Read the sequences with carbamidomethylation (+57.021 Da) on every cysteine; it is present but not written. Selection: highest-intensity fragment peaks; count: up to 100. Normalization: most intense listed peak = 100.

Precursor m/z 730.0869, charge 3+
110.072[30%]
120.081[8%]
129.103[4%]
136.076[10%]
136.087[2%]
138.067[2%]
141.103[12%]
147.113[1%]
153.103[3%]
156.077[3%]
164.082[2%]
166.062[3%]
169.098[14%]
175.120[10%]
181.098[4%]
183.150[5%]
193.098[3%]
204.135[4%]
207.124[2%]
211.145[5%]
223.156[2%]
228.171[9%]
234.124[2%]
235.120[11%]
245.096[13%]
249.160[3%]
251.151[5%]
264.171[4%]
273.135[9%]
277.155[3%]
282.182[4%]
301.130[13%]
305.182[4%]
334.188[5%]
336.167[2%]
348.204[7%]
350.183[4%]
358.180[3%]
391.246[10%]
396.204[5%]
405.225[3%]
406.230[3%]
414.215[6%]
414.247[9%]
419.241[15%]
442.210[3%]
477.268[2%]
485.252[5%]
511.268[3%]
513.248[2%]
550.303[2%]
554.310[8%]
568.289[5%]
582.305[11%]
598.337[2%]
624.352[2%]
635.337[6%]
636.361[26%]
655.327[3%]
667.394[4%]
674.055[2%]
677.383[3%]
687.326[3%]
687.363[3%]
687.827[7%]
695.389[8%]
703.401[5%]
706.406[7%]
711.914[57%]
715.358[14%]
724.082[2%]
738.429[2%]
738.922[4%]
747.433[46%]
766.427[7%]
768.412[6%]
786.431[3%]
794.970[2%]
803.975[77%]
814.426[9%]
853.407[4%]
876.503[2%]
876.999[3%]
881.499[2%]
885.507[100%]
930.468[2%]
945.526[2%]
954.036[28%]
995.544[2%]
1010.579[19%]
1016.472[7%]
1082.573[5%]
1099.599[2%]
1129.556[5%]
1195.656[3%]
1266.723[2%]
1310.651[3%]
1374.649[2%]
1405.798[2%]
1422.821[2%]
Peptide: APLHYLAPLLSNLSQRPAAR
Conf.: strong
Modified residues: none
Molecular formula: C99H162N30O26
Theoretical neutral mass: 2187.2277 Da
Intensity explained: 77%
Backbone bonds with an ion: 10 of 19
Protein match: Protein HGH1 homolog (HGH1, Q9BTY7)
Residues: 171-190
Organism: Homo sapiens
Neutral mass: 2187.239 Da
Annotated peaks: 110.072: imm(H) | 136.076: imm(Y) | 141.103: a2 | 169.098: b2 | 175.120: y1 | 183.150: int. PL-28 | 211.145: int. PL | 223.156: int. LH-28 | 249.160: int. YL-28 | 251.151: int. LH | 264.171: b3-18 | 273.135: int. HY-28 | 277.155: int. YL | 282.182: b3 | 301.130: int. HY | 348.204: int. PLH | 391.246: a4 | 414.215: int. LHY | 414.247: y4 | 419.241: b4 | 485.252: int. HYLA | 511.268: int. PLHY | 550.303: y10^2+ | 554.310: a5 | 582.305: b5 | 598.337: y11-17^2+ | 624.352: int. PLHYL | 636.361: y17^3+ | 667.394: a6 | 674.055: y18^3+ | 677.383: b6-18 | 695.389: b6 | 703.401: y13-17^2+ | 706.406: y19^3+ | 711.914: y13^2+ | 724.082: parent-18^3+ | 738.429: y14-18^2+ | 738.922: y14-17^2+ | 747.433: y14^2+ | 766.427: b7 | 768.412: y7-17 | 794.970: y15-18^2+ | 803.975: y15^2+ | 876.503: y16-18^2+ | 876.999: y16-17^2+ | 881.499: y8-17 | 885.507: y16^2+ | 945.526: y17-17^2+ | 954.036: y17^2+ | 995.544: y9-17 | 1010.579: y18^2+ | 1082.573: y10-17 | 1099.599: y10 | 1195.656: y11-17 | 1405.798: y13-17 | 1422.821: y13

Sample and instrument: In terms of species, the sample is from Homo sapiens. Conditions of this sample: strain: HEK293; material: cells; fraction: 14. The protease here was trypsin. Dissociation method: HCD.